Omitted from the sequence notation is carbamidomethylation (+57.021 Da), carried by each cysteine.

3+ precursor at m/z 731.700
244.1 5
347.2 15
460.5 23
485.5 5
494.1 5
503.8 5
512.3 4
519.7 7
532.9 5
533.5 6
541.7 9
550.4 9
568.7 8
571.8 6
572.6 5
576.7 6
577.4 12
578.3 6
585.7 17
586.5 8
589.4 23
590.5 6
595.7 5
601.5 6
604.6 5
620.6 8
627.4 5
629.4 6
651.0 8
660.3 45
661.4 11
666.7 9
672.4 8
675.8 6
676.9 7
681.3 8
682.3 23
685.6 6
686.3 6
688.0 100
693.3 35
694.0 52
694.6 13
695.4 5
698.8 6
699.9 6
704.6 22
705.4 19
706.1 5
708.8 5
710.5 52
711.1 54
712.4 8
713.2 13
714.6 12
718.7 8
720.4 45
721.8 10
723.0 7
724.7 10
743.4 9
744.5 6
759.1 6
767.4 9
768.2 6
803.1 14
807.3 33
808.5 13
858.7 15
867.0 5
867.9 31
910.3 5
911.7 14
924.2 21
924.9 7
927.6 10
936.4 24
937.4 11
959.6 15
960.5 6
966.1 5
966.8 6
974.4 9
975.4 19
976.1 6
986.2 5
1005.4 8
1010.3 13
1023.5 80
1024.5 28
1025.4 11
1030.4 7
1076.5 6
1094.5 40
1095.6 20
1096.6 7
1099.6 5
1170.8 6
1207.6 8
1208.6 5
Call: DQKKTQEQLASEM(+15.99)AELTAR
Chance of being right: 0.99
Mods: oxidation on M13
Bonds covered: 14 of 18
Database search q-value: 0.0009
Stretches of unproven order: D1-Q2, K4-T5, Q6-Q8
Ions assigned:
* 244.1 = b2
* 347.2 = y3
* 460.5 = y4
* 550.4 = b9^2
* 585.7 = b10^2
* 589.4 = y5
* 590.5 = y5 13C
* 601.5 = b5
* 604.6 = y11^2
* 629.4 = b11^2
* 660.3 = y6
* 661.4 = y6 13C
* 694.0 = b12^2
* 712.4 = b6-NH3
* 767.4 = b13^2
* 803.1 = b14^2
* 807.3 = y7
* 911.7 = y16^2
* 924.2 = b16^2
* 936.4 = y8
* 937.4 = y8 13C
* 974.4 = b17^2
* 975.4 = y17^2
* 1010.3 = b18^2
* 1023.5 = y9
* 1024.5 = y9 13C
* 1094.5 = y10
* 1095.6 = y10 13C
* 1099.6 = b9
* 1170.8 = b10
* 1207.6 = y11
* 1208.6 = y11 13C

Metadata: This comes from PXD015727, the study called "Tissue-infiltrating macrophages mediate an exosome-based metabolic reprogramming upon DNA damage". The sample derives from Mus musculus. Recorded for this sample: run type: fraction series; material: bone marrow-derived macrophage conditioned medium; medium: serum-free medium; time: 24 hours culture; extract: SDS-PAGE gel slices, in-gel trypsin digest. Digest: trypsin. Instrument | LTQ Orbitrap. Fragment tolerance: 0.5 m/z.